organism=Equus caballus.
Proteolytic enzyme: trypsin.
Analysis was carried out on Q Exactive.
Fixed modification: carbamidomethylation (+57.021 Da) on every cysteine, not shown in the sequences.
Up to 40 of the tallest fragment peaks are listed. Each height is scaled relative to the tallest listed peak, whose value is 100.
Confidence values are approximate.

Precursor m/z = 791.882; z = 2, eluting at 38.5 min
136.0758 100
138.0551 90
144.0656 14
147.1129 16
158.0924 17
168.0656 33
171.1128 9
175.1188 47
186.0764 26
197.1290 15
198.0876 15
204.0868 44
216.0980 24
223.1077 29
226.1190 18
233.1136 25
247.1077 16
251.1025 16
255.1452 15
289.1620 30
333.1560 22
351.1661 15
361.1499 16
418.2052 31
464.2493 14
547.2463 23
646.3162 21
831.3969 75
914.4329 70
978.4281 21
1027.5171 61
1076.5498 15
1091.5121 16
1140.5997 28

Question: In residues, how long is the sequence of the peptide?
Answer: 14 residues.

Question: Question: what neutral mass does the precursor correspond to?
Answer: Neutral mass = 2 × (m/z − 1.00728) = 1581.749 Da.

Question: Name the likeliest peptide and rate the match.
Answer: GASYLLM(ox)GQVEENR
Match confidence: 0.99

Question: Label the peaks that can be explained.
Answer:
m/z 175.1188: y1 +R
m/z 289.1620: y2 +N
m/z 418.2052: y3 +E
m/z 547.2463: y4 +E
m/z 646.3162: y5 +V
m/z 831.3969: y7 +GQ
m/z 978.4281: y8 +M(ox)
m/z 1091.5121: y9 +L
m/z 216.0980: b3 +GAS
m/z 158.0924: y1-NH3
m/z 914.4329: y8-CH4SO
m/z 1027.5171: y9-CH4SO
m/z 1140.5997: y10-CH4SO
m/z 198.0876: b3-H2O
m/z 361.1499: b4-H2O
m/z 223.1077: internal SY-CO
m/z 251.1025: internal SY
m/z 136.0758: imm Y

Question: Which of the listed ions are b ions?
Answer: b3.

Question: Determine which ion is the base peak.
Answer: m/z 136.0758 is due to imm Y, that is, the immonium ion of tyrosine.